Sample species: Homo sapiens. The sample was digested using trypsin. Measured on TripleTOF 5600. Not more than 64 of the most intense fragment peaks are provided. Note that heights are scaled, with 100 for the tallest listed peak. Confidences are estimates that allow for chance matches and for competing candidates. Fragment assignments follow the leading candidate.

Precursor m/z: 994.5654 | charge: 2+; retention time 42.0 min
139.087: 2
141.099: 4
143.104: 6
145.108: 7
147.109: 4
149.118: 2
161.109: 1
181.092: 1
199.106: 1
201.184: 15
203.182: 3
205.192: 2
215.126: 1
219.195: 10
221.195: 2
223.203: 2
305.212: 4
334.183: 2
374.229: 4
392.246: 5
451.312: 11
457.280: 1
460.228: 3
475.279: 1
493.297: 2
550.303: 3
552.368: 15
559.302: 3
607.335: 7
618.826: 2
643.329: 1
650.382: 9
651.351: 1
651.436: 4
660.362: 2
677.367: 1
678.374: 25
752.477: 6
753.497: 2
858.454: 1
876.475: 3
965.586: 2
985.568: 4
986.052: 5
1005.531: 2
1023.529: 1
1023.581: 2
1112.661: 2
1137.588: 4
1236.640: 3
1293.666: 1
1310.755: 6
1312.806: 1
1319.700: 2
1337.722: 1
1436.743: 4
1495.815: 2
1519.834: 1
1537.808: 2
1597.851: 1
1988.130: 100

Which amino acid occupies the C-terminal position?
It is lysine (K).

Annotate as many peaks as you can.
305.212: cleaved tag | 392.246: b1 | 451.312: y1 | 475.279: b2-H2O | 493.297: b2 | 550.303: b3 | 552.368: y2 | 607.335: b4 | 651.436: y3 | 660.362: b5-H2O | 678.374: b5 | 752.477: y4 | 858.454: b7-H2O | 876.475: b7 | 965.586: y6 | 985.568: precursor-H2O++ | 986.052: precursor-NH3++ | 1005.531: b8-H2O | 1023.529: b8 | 1112.661: y7 | 1137.588: b9 | 1236.640: b10 | 1310.755: y9 | 1319.700: b11-H2O | 1337.722: b11 | 1436.743: b12 | 1495.815: y12 | 1519.834: b13-H2O | 1537.808: b13 | 1988.130: precursor

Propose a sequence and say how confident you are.
- (itraq8)-STGGAPTFNVTVTK(itraq8) | 99%